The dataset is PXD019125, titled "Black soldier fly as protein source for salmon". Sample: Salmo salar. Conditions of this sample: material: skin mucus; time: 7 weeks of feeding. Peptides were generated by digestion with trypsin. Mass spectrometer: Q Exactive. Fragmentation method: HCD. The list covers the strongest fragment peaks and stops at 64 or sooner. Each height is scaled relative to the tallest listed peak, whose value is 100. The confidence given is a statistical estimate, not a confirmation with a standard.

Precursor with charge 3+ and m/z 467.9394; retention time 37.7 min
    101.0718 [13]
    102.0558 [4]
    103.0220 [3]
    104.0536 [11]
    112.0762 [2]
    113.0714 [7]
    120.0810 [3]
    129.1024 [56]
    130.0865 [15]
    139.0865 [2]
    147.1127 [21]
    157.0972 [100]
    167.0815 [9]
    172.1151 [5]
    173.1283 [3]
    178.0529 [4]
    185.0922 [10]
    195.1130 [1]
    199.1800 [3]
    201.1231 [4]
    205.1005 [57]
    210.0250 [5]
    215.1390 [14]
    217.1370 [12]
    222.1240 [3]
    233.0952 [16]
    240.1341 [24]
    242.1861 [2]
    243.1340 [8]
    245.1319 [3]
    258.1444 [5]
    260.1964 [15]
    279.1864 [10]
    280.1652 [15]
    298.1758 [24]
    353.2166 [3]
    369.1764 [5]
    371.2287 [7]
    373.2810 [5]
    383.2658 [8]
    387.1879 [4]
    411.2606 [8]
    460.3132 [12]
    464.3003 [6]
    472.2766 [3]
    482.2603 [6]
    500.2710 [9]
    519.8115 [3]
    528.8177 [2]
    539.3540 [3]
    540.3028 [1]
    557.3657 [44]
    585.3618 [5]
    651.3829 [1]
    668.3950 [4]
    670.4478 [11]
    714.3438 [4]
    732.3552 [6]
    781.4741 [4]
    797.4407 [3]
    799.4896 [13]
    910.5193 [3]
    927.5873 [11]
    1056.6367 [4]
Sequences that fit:
1. TMIEKELPSLLK [confident]
Elemental formula: C63H112N14O19S | Mass error: +1.1 ppm | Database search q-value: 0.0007
Labelled peaks:
* 102.0558 = immonium E
* 104.0536 = immonium M
* 129.1024 = y1-18
* 130.0865 = y1-17
* 147.1127 = y1
* 157.0972 = PS-28 internal
* 167.0815 = PS-18 internal
* 173.1283 = SL-28 internal
* 185.0922 = PS internal
* 201.1231 = SL internal
* 205.1005 = a2
* 215.1390 = IE-28 internal
* 217.1370 = MI-28 internal
* 233.0952 = b2
* 240.1341 = EK-18 internal
* 242.1861 = y2-18
* 243.1340 = IE internal
* 245.1319 = MI internal
* 258.1444 = EK internal
* 260.1964 = y2
* 279.1864 = y5^2
* 280.1652 = LPS-18 internal
* 298.1758 = LPS internal
* 353.2166 = IEK-18 internal
* 369.1764 = EKE-18 internal
* 371.2287 = IEK internal
* 373.2810 = y3
* 387.1879 = EKE internal
* 411.2606 = LPSL internal
* 460.3132 = y4
* 464.3003 = y8^2
* 500.2710 = IEKE internal
* 519.8115 = y9-18^2
* 528.8177 = y9^2
* 539.3540 = y5-18
* 557.3657 = y5
* 585.3618 = y10^2
* 670.4478 = y6
* 714.3438 = b6-18
* 732.3552 = b6
* 781.4741 = y7-18
* 799.4896 = y7
* 927.5873 = y8
* 1056.6367 = y9